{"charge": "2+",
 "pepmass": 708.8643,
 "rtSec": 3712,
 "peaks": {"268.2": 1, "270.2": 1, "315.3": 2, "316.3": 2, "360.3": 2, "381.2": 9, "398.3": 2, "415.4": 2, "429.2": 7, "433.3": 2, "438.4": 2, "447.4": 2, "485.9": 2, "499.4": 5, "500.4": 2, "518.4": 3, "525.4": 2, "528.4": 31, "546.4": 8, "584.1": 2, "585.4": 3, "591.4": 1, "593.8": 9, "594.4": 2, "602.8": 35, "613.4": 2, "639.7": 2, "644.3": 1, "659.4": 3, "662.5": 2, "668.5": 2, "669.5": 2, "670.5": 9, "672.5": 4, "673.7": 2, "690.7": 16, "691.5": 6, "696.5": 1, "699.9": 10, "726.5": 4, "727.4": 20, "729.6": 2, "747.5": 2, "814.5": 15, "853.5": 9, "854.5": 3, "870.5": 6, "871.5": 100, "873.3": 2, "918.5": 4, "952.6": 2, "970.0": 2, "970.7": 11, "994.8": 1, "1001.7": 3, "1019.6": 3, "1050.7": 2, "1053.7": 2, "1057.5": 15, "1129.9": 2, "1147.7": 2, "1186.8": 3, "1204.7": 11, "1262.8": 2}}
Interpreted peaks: y2 at 270.2; y4 at 398.3; y5 at 499.4; y6 at 613.4; y7 at 670.5; y8 at 727.4; y9 at 814.5; y10 at 871.5; y11 at 970.7; y12 at 1057.5; y13 at 1204.7; y13 2+ at 602.8; y14 2+ at 659.4; b4 at 447.4; b5 at 546.4; b8 at 747.5; b10 at 918.5; b11 at 1019.6; b13 at 1147.7; y4-NH3 at 381.2; y10-H2O at 853.5; y13-H2O at 1186.8; y13-H2O 2+ at 593.8; b4-H2O at 429.2; b5-H2O at 528.4; b6-H2O at 585.4; b7-H2O at 672.5; b8-H2O at 729.6; b11-H2O at 1001.7; a5 at 518.4; prec-H2O 2+ at 699.9; b7-H2O isotope at 673.7
Best candidate: VIFSVGSGGNTGADK[+8.0142], probability 0.99
Molecular formula: C54[13C]6H97N15[15N]2O22
Share of listed intensity explained: 80%
Bond coverage: 12 of 14
Protein match: Uncharacterized protein (NWMN_2048, A0A0H3KI18)
Protein positions: 70-84
Protein's organism: Staphylococcus aureus

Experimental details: Species sampled: Staphylococcus aureus subsp. aureus str. Newman. The proteins had been digested by trypsin. Spectra were acquired by CID fragmentation. Fragment tolerance: 0.5 m/z.